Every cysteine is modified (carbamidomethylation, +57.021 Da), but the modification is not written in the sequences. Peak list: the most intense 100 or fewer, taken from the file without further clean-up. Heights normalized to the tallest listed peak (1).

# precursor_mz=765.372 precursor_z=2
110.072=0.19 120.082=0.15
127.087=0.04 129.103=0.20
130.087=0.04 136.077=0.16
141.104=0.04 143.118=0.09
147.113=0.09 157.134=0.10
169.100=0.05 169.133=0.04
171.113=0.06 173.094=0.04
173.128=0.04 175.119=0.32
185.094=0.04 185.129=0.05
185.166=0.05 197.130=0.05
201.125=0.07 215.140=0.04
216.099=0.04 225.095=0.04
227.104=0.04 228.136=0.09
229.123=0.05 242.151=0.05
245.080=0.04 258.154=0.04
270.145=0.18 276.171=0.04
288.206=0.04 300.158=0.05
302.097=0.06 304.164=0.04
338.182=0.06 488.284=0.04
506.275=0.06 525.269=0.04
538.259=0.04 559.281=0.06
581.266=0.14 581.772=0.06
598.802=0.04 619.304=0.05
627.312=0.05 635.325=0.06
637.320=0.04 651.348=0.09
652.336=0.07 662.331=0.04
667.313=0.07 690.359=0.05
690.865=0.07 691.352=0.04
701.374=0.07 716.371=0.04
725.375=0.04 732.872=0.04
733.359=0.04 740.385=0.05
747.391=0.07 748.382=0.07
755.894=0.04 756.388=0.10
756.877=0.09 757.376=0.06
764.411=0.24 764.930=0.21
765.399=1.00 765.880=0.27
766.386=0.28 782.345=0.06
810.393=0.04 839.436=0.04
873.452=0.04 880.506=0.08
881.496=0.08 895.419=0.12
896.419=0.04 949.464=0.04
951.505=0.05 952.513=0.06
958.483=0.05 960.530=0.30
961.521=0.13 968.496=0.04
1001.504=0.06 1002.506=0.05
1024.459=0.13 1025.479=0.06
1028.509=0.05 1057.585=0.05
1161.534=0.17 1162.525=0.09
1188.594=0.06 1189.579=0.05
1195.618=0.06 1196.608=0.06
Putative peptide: [Formyl]-QLVHELDEAEYR (90%)
Chemical formula: C66H100N18O24; Protein: Proteasome activator complex subunit 1 (PSME1, Q06323); Position in protein: 199-210; Neutral mass: 1528.729 Da
Fragment matches:
mz,ion
175.119,y1
338.182,y2
538.259,y4
667.313,y5
782.345,y6
895.419,y7
1024.459,y8
1161.534,y9
581.266,y9++
270.145,b2
506.275,b4
635.325,b5
242.151,a2
110.072,immonium H
136.077,immonium Y
581.772,y9++ 13C
896.419,y7 13C

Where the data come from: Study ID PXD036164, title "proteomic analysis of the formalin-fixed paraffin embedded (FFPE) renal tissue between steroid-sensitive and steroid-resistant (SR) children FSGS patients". Sample species: Homo sapiens. Experimental condition: material: kidney biopsy, formalin-fixed paraffin-embedded; clinical group: focal segmental glomerulosclerosis (children). For digestion, trypsin was used. Acquisition: HCD on Q Exactive HF.